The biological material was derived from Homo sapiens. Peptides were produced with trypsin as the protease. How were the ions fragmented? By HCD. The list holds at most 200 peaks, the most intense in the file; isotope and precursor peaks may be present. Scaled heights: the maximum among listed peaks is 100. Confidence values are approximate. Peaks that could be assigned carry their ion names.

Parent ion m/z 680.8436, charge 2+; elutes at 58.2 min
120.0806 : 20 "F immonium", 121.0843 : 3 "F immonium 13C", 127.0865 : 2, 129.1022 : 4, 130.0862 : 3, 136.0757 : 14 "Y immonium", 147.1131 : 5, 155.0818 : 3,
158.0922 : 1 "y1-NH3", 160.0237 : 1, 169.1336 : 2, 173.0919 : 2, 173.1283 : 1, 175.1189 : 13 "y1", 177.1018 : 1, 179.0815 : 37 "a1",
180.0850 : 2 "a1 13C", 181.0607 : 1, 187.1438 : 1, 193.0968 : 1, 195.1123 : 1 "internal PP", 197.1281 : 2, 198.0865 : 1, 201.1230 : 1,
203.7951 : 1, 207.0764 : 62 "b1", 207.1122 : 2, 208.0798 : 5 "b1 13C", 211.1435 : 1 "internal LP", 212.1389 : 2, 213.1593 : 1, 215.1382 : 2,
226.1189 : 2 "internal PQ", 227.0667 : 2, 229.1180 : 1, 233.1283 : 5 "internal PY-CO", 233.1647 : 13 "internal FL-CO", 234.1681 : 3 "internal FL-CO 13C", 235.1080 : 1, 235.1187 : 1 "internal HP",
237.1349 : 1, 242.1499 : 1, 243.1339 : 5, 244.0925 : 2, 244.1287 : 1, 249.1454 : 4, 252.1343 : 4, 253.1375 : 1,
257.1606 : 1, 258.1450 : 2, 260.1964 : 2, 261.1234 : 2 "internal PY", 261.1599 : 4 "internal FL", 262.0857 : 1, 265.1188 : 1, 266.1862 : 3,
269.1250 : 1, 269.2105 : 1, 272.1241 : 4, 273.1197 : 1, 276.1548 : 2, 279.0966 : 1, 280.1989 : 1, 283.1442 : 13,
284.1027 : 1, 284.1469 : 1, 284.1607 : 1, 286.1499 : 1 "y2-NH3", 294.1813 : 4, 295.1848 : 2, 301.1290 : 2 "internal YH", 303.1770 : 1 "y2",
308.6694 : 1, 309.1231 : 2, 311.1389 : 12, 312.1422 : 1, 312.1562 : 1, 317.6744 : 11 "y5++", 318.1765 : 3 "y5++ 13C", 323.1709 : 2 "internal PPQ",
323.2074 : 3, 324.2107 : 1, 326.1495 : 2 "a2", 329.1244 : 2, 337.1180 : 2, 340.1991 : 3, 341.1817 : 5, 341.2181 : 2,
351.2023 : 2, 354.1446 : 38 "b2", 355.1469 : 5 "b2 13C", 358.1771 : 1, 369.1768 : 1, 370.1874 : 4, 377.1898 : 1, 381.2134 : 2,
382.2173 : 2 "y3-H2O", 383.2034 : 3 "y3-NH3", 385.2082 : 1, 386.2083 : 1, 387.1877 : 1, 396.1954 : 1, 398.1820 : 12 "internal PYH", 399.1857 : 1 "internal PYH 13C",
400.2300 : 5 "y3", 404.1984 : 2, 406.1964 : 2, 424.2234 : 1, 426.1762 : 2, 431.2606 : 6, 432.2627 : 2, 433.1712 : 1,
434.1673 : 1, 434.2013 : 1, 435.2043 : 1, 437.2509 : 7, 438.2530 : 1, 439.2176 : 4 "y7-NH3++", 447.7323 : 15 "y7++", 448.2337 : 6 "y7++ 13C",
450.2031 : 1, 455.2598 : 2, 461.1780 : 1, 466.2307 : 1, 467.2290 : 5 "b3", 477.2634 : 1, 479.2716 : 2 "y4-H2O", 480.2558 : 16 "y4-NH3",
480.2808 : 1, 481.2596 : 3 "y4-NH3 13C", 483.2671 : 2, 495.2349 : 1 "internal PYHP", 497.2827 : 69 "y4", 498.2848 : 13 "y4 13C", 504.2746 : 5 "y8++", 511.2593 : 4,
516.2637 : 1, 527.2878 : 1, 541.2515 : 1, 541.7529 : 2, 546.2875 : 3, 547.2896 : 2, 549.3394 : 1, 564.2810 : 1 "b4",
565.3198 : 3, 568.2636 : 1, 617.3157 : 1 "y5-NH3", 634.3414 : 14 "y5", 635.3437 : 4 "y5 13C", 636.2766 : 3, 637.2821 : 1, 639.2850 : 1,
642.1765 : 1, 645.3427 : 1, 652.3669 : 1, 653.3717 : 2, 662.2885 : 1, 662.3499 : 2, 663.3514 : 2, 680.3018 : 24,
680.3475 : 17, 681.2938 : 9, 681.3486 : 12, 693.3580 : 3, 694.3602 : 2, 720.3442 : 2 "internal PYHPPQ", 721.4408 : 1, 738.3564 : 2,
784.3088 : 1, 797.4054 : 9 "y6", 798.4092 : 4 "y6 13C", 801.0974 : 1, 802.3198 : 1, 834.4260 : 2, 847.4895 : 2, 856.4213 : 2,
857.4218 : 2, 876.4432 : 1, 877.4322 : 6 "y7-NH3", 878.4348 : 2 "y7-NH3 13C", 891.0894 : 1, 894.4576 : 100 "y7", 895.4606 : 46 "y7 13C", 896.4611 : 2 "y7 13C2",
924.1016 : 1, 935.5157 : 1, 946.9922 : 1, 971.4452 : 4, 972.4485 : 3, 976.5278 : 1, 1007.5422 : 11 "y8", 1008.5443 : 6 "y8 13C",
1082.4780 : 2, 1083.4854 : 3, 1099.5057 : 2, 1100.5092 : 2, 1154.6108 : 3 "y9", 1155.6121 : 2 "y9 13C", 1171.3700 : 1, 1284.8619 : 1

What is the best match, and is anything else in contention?
[Carbamyl]-YFLPYHPPQR
Confidence: secure, 99%